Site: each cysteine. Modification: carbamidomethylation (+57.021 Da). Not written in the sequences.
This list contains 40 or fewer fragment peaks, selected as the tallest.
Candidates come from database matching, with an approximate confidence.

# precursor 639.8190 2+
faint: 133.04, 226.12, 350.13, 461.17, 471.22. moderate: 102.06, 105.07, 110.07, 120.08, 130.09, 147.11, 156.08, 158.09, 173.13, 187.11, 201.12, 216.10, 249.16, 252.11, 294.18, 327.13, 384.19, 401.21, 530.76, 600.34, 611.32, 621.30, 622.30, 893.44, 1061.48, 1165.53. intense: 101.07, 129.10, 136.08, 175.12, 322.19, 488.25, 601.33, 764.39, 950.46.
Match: LSQGEYISPER
Certainty: almost certain
Modifications: none
Formula: C55H87N15O20
Error: -1.4 ppm
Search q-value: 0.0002
Protein's organism: Neurospora crassa
Fragment annotation: 101.07 is immonium Q, 102.06 is immonium E, 136.08 is immonium Y, 158.09 is y_1-NH3, 173.13 is a_2, 175.12 is y_1, 201.12 is b_2, 216.10 is internal-SQ, 350.13 is internal-GEY, 384.19 is y_3-NH3, 401.21 is y_3, 471.22 is y_4-NH3, 488.25 is y_4, 530.76 is y_9-H2O^2+, 601.33 is y_5, 764.39 is y_6, 893.44 is y_7, 950.46 is y_8, 1061.48 is y_9-NH3

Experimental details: Biological source: Neurospora crassa. The sample: strain: FGSC 2489; genotype: wild type; medium: Vogel's salts, pre-grown on 2% sucrose; treatment: glucomannodextrins; dose: 2 mM; time: 2 minute. Protease used: trypsin. Spectra were acquired on Q Exactive.